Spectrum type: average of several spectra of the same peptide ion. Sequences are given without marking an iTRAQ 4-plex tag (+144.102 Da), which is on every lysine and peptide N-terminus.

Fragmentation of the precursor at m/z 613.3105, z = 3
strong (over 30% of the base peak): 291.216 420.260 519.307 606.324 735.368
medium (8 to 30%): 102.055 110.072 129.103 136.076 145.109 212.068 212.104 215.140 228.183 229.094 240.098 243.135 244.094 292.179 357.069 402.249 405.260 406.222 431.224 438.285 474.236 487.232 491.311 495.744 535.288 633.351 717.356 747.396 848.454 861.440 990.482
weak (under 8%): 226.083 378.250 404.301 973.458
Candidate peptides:
1. FNLNNNELEADEK | high, 99%
Modifications: only the fixed ones
Molecular formula: C73[13C]6H124N20[15N]2O28
Intensity explained: 75%
Bond coverage: 12 of 12
Stretches of unproven order: none
Fragment matches:
| m/z | ion |
|---|---|
| 102.055 | E immonium |
| 145.109 | tag ion |
| 215.140 | EL-CO internal |
| 226.083 | NE-H2O internal |
| 229.094 | NN internal |
| 243.135 | EL internal |
| 244.094 | NE internal |
| 291.216 | y1+ |
| 292.179 | b1+ |
| 402.249 | y2-H2O+ |
| 406.222 | b2+ |
| 420.260 | y2+ |
| 491.311 | a3+ |
| 519.307 | b3+ |
| 535.288 | y3+ |
| 606.324 | y4+ |
| 633.351 | b4+ |
| 717.356 | y5-H2O+ |
| 735.368 | y5+ |
| 747.396 | b5+ |
| 848.454 | y6+ |
| 861.440 | b6+ |
| 973.458 | b7-NH3+ |
| 990.482 | b7+ |

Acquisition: Sample species: Plasmodium falciparum. The method of fragmentation was HCD.